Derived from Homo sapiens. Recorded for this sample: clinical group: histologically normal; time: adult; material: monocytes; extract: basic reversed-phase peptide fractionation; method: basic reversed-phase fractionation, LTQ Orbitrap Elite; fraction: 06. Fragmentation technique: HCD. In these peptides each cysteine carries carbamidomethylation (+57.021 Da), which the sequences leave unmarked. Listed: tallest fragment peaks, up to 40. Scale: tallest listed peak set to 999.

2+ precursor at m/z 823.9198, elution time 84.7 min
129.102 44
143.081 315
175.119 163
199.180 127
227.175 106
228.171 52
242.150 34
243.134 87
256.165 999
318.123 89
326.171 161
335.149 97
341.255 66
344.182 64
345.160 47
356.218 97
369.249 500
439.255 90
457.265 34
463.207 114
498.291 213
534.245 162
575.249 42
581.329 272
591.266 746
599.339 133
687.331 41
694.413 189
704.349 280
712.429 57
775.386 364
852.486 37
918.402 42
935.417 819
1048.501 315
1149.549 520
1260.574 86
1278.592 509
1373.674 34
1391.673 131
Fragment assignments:
143.08 b1+
175.12 y1+
199.18 internal LI-CO
227.18 internal LI
228.17 a2+
242.15 internal ALG
243.13 internal IE
256.17 b2+
318.12 y2-NH3+
326.17 internal IET-H2O
335.15 y2+
341.26 a3+
344.18 internal IET
345.16 internal LCA
356.22 internal LIE
369.25 b3+
457.27 internal LIET
463.21 y3+
498.29 b4+
534.25 y4+
581.33 b5-H2O+
591.27 y5+
599.34 b5+
694.41 b6-H2O+
704.35 y6+
712.43 b6+
775.39 y7+
935.42 y8+
1048.50 y9+
1149.55 y10+
1260.57 y11-H2O+
1278.59 y11+
1373.67 y12-H2O+
1391.67 y12+
Rank 1: [Carbamyl]-VLIETLCALGAQCR
Confidence: 0.99
Modifications: carbamylation on the N-terminus; Formula: C68H119N21O22S2; Calculated mass: 1645.8280 Da; Backbone bonds with an ion: 13 of 13; Taxon: Homo sapiens; Residues whose order the peaks leave open: none